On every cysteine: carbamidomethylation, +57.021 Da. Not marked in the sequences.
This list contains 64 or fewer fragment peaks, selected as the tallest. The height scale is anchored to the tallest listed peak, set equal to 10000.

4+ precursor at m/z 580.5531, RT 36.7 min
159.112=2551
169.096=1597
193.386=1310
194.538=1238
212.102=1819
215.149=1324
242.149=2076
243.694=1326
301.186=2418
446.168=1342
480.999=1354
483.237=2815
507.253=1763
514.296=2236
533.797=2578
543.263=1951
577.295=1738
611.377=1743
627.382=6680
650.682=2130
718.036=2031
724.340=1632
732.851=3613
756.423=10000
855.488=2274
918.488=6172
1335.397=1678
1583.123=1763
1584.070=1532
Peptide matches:
- APGWYHNLKADPNVEINVGPK (90%)
Mods: none; Elemental formula: C106H159N29O30; Monoisotopic mass: 2318.1808 Da; Mass error: +1.1 ppm; Intensity explained: 48%; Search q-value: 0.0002; Protein match: Deazaflavin-dependent nitroreductase family protein (MSMEG_5030, A0R292); Organism: Mycolicibacterium smegmatis; Neutral mass: 2318.183 Da; Residues the ladder does not order: A1-P2, G3-D11, P12-N13, N17-V18, G19-K21
What each peak is: {"y3+": 301.186, "y5+": 514.296, "y6+": 627.382, "y7+": 756.423, "y8+": 855.488, "y10++": 533.797, "b2+": 169.096, "b13++": 732.851, "b13-NH3++": 724.340, "internal PN": 212.102}

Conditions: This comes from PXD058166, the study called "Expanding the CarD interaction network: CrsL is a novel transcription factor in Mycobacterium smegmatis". Taxon: Mycolicibacterium smegmatis. Experimental condition: material: cells; genotype: wild type (untagged); time: stationary phase (24 h); medium: Middlebrook 7H9 with 0.2% glycerol and 0.05% Tween 80; extract: anti-FLAG immunoprecipitation eluate. The digest was prepared with trypsin. Instrument = Orbitrap Fusion Lumos; fragmentation = HCD.